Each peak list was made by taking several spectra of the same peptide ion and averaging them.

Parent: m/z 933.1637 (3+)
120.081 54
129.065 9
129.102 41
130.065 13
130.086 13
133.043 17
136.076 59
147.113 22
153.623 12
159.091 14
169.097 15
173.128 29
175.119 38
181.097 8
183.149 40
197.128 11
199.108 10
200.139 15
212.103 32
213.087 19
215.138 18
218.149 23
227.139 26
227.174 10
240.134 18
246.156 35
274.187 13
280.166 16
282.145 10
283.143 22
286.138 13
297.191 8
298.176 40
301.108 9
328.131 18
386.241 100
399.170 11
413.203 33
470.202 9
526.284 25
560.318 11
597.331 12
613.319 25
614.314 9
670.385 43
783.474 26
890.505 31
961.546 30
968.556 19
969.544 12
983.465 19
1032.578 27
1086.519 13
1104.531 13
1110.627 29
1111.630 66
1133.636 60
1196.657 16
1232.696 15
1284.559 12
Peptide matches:
  TVC[+57.0215]SGSAGGILTPISSLDLNALGNLPAAK | very likely
Elemental formula: C120H205N33O41S; Explained intensity: 36%; Source protein: Multiphosphoryl transfer protein 2 (ptsA, P32670); Protein positions: 122-150; Organism: Escherichia coli; Order not shown by the fragments: T1-T12, P13-L17, D18-L19, N20-A21, G23-L25, P26-A27
Marked peaks:
y1-H2O+: 129.102
y1-NH3+: 130.086
imm C(cam): 133.043
y1+: 147.113
a2+: 173.128
y2-H2O+: 200.139
y2+: 218.149
int. PAA: 240.134
int. PIS-H2O: 280.166
int. PIS: 298.176
y4+: 386.241
int. PISSLD: 613.319
int. PISSLD isotope: 614.314
y7+: 670.385
y8+: 783.474
y10+: 968.556
y10+ isotope: 969.544
b12-H2O+: 1086.519
b12+: 1104.531
y12+: 1196.657

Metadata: Organism of origin: Escherichia coli. Acquired with HCD fragmentation.